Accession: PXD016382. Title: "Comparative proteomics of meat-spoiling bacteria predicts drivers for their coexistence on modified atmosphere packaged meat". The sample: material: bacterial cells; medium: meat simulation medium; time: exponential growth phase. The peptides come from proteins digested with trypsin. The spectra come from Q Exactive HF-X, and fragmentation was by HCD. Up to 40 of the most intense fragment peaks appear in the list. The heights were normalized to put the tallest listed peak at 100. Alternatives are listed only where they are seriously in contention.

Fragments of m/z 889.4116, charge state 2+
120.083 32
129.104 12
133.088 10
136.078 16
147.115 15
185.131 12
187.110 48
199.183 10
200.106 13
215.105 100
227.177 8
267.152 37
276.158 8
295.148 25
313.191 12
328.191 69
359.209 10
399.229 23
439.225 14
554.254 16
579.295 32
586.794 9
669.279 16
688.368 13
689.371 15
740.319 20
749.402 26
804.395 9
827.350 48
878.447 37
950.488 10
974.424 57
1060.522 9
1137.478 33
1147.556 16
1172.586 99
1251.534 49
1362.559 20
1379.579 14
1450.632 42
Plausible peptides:
  DVIAQNYFSADDYEK [99%]
Modifications: none | Elemental formula: C79H112N18O29 | Intensity explained: 66% | Bond coverage: 13 of 14
Annotation: 120.083: immonium F, 129.104: y1-H2O, 136.078: immonium Y, 147.115: y1, 185.131: int. IA, 187.110: a2, 200.106: int. AQ, 215.105: b2, 276.158: y2, 313.191: int. IAQ, 328.191: b3, 399.229: b4, 439.225: y3, 554.254: y4, 669.279: y5, 740.319: y6, 804.395: b7, 827.350: y7, 974.424: y8, 1137.478: y9, 1251.534: y10, 1362.559: y11-NH3, 1379.579: y11, 1450.632: y12